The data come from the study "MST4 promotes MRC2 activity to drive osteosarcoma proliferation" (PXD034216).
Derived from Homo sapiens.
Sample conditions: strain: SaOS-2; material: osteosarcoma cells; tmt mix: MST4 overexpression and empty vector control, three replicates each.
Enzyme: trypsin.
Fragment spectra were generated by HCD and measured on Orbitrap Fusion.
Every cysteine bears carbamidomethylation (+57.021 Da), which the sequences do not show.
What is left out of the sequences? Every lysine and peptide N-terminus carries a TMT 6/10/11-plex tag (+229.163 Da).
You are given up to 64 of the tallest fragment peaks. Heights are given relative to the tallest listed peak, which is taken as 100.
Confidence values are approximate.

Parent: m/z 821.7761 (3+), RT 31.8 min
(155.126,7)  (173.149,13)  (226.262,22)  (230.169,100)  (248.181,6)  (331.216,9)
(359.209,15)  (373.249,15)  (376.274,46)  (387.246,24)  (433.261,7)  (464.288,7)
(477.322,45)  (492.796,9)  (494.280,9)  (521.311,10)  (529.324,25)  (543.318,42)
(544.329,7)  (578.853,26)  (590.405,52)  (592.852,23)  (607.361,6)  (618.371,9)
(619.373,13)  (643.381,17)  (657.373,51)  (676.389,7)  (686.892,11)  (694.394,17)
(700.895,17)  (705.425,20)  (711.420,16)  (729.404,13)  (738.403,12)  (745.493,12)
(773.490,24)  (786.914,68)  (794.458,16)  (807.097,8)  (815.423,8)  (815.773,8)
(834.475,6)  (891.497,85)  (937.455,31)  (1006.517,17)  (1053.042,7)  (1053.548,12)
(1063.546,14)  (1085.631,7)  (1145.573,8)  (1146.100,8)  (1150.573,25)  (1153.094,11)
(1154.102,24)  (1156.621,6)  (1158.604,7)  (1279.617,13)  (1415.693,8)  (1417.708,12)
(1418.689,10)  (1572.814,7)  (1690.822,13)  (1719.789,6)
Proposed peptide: EGKPGGTVESGN[+0.9840]GEDLTK, 0.99
Modifications: deamidation on N12; Calculated mass: 2462.3109 Da; Error: -1.8 ppm; Explained intensity: 69%; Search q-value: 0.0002; Organism: Homo sapiens
Annotation: tag ion = 230.169 | a1 = 331.216 | b1 = 359.209 | y1 = 376.274 | b3 2+ = 387.246 | b5 2+ = 464.288 | y2 = 477.322 | b6 2+ = 492.796 | b7 2+ = 543.318 | y3 = 590.405 | b8 2+ = 592.852 | b9 2+ = 657.373 | b10 2+ = 700.895 | y4 = 705.425 | b11 2+ = 729.404 | a3 = 745.493 | b3 = 773.490 | b12 2+ = 786.914 | b13 2+ = 815.423 | precursor-H2O 3+ = 815.773 | y5 = 834.475 | y6 = 891.497 | b15 2+ = 937.455 | y7 = 1006.517 | y17 2+ = 1053.042 | y17 2+ iso1 = 1053.548 | y8 = 1063.546 | b7 = 1085.631 | y9 = 1150.573 | y10 = 1279.617 | b12 = 1572.814 | y15 = 1690.822